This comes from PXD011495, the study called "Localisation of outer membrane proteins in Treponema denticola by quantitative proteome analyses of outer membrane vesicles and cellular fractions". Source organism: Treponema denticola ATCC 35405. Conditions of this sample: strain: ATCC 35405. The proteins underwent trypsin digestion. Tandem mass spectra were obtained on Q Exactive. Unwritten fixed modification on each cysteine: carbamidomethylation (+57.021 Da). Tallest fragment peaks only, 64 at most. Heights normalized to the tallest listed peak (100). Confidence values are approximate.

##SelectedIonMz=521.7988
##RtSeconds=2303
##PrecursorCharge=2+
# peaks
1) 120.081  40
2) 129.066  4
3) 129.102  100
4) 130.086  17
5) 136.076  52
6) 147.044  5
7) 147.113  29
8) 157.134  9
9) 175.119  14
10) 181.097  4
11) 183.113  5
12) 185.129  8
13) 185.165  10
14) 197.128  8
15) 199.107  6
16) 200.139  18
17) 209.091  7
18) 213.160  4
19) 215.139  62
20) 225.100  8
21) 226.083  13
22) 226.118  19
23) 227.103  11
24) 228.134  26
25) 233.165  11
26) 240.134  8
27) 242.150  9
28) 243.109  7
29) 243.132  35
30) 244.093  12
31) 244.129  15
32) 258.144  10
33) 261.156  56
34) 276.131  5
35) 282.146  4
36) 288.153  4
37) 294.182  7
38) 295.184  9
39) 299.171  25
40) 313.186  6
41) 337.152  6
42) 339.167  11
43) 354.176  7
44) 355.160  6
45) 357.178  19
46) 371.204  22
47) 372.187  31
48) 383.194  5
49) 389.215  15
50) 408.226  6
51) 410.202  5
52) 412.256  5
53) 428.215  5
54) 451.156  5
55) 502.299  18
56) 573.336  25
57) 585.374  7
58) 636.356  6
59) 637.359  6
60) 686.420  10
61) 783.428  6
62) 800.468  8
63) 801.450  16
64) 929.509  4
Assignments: 147.113: y1 +K; 261.156: y2 +N; 389.215: y3 +Q; 502.299: y4 +I; 573.336: y5 +A; 686.420: y6 +L; 800.468: y7 +N; 929.509: y8 +E; 243.132: b2 +LE; 357.178: b3 +N; 129.102: y1-H2O; 130.086: y1-NH3; 244.129: y2-NH3; 371.204: y3-H2O; 372.187: y3-NH3; 339.167: b3-H2O; 637.359: b6-NH3; 215.139: a2; 299.171: NLA internal; 313.186: AIQ internal; 412.256: NLAI internal; 428.215: ENLA internal
Proposed peptide: LENLAIQNK
Assignment confidence: 0.99
Modifications: none
Elemental formula: C45H79N13O15
Monoisotopic mass: 1041.5819 Da
Backbone bonds with an ion: 8 of 8
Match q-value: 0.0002
Taxon: Treponema denticola
Precursor neutral mass: 1041.583 Da